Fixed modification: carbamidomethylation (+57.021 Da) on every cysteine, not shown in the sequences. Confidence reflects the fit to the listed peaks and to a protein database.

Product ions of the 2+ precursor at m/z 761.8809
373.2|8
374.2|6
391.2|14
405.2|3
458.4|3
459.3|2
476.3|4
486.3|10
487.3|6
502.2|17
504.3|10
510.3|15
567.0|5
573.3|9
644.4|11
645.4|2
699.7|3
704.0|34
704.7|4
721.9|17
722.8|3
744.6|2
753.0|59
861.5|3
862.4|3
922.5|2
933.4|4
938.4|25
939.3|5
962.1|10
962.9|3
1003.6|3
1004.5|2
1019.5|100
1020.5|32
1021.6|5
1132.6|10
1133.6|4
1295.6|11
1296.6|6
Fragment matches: b3-H2O+ at 373.2, b3+ at 391.2, y3+ at 405.2, a4+ at 476.3, b4-H2O+ at 486.3, y4+ at 502.2, b4+ at 504.3, y9++ at 510.3, y10++ at 567.0, y5+ at 573.3, y6+ at 644.4, y6+ iso1 at 645.4, parent-H2O++ at 753.0, b7-H2O+ at 861.5, b8-NH3+ at 933.4, b9-H2O+ at 1003.6, y9+ at 1019.5, y9+ iso1 at 1020.5, y10+ at 1132.6, y10+ iso1 at 1133.6, y11+ at 1295.6, y11+ iso1 at 1296.6
First choice: QVYLPYDAAPTER
Reliability: firm
Other possibilities: none
Molecular formula: C69H103N17O22
Precursor error: +0.6 ppm
Explained intensity: 71%
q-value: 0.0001
Protein: Uncharacterized protein (Tb08.26N11.330, Q581Z4)
Position in protein: 31-43
Protein's organism: Trypanosoma brucei
Order not fixed by the main ion series: Q1-V2, P5-D7, T11-R13

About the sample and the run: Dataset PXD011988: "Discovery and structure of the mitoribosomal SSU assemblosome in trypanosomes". Species of origin: Trypanosoma brucei brucei TREU927. Sample conditions: strain: TREU927; material: affinity-purified mitoribosomal small subunit assembly intermediate. Digestion of the proteins employed trypsin. Instrument used: LTQ Orbitrap Elite. Fragments were measured at unit resolution, so match them within 0.5 m/z.